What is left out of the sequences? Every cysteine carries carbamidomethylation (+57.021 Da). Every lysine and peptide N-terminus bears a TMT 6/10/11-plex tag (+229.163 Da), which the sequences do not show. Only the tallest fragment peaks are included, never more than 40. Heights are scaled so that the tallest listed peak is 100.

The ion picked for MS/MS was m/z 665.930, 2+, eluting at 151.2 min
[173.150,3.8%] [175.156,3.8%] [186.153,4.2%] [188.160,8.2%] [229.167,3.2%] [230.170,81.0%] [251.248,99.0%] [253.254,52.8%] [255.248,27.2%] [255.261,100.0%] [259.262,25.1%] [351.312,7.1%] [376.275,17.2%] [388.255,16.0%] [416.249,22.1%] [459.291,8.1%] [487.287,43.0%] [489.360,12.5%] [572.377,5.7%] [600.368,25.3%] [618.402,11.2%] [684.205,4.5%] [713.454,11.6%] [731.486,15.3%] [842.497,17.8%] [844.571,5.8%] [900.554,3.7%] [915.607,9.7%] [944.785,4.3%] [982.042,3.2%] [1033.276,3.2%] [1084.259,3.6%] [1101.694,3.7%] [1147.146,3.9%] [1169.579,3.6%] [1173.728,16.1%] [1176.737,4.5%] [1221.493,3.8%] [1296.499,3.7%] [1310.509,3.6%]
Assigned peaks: 376.28 y1 | 489.36 y2 | 618.40 y3 | 731.49 y4 | 844.57 y5 | 915.61 y6 | 416.25 b1 | 487.29 b2 | 600.37 b3 | 713.45 b4 | 842.50 b5 | 388.26 a1 | 459.29 a2 | 572.38 a3 | 230.17 cleaved tag
Shortlist: {"WAIIEIK": "99%"}
Modifications: only the fixed ones; Chemical formula: C59[13C]8H109N11[15N]2O14; Intensity explained: 43%; Bond coverage: 6 of 6; Measured neutral mass: 1329.845 Da; Residues whose order the peaks leave open: none

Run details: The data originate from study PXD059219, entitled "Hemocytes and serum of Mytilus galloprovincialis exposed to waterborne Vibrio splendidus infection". Sampled organism(s): Mytilus galloprovincialis. Sample conditions: run type: fraction series; material: hemocytes; tmt mix: 5 control and 5 Vibrio splendidus infected pools; fraction: high pH fraction 8. The sample was digested using trypsin. Data were collected on LTQ Orbitrap Elite.